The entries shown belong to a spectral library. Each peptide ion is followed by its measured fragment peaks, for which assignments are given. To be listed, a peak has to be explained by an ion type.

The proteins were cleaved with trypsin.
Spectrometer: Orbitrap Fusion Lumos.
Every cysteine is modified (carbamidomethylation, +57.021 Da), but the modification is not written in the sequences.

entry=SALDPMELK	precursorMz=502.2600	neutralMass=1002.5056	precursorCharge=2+
104.052, int 15 <imm(M)>
129.102, int 34 <y1-18>
130.086, int 19 <y1-17>
131.081, int 517 <a2>
147.113, int 41 <y1>
157.134, int 44 <int AL-28>
159.076, int 265 <b2>
185.128, int 25 <int AL>
201.105, int 26 <int PM-28>
229.099, int 30 <int PM>
254.150, int 12 <b3-18>
260.197, int 79 <y2>
272.159, int 34 <b3>
300.157, int 17 <int ALD>
344.126, int 22 <int DPM>
358.142, int 202 <int PME>
371.228, int 66 <y3-18>
374.174, int 15 <int MEL>
387.187, int 20 <b4>
389.239, int 57 <y3>
471.226, int 123 <int PMEL>
473.168, int 102 <int DPME>
520.277, int 43 <y4>
599.322, int 20 <y5-18>
617.331, int 999 <y5>
714.352, int 15 <y6-18>
732.357, int 232 <y6>
845.440, int 200 <y7>
916.477, int 12 <y8>
END
ID confidence: very strong

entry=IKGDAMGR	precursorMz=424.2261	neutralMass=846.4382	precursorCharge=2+
175.118, int 38 <y1>
215.113, int 16 <y2-17>
225.157, int 11 <b2-17>
232.140, int 14 <y2>
242.186, int 28 <b2>
244.091, int 30 <int GDA>
363.180, int 13 <y3>
434.217, int 267 <y4>
549.243, int 61 <y5>
606.265, int 999 <y6>
717.332, int 142 <y7-17>
734.360, int 489 <y7>
END
ID confidence: very strong

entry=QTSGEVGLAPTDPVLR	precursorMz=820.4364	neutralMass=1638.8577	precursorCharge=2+
101.070, int 14 <a1>
145.060, int 16 <int SG>
175.119, int 76 <y1>
187.071, int 77 <int GE>
202.118, int 27 <a2>
212.104, int 56 <b2-18>
213.086, int 33 <b2-17>
230.113, int 72 <b2>
256.092, int 14 <int SGE-18>
271.176, int 20 <y2-17>
274.103, int 120 <int SGE>
286.140, int 21 <int GEV>
288.202, int 18 <y2>
299.134, int 17 <b3-18>
314.133, int 27 <int PTD>
356.156, int 21 <b4-18>
357.138, int 73 <b4-17>
373.173, int 19 <int SGEV>
375.150, int 27 <int TSGE>
399.226, int 23 <int EVGL>
467.297, int 56 <y4-17>
484.323, int 999 <y4>
485.200, int 87 <b5-18>
486.183, int 113 <b5-17>
503.207, int 56 <b5>
584.266, int 40 <b6-18>
585.252, int 31 <b6-17>
599.349, int 14 <y5>
602.280, int 14 <b6>
641.287, int 32 <b7-18>
642.271, int 57 <b7-17>
754.375, int 29 <b8-18>
780.428, int 31 <y7-17>
797.451, int 540 <y7>
825.409, int 41 <b9-18>
868.487, int 386 <y8>
981.569, int 109 <y9>
1038.591, int 575 <y10>
1137.661, int 163 <y11>
1266.712, int 18 <y12>
1323.728, int 45 <y13>
1410.750, int 74 <y14>
END
ID confidence: very strong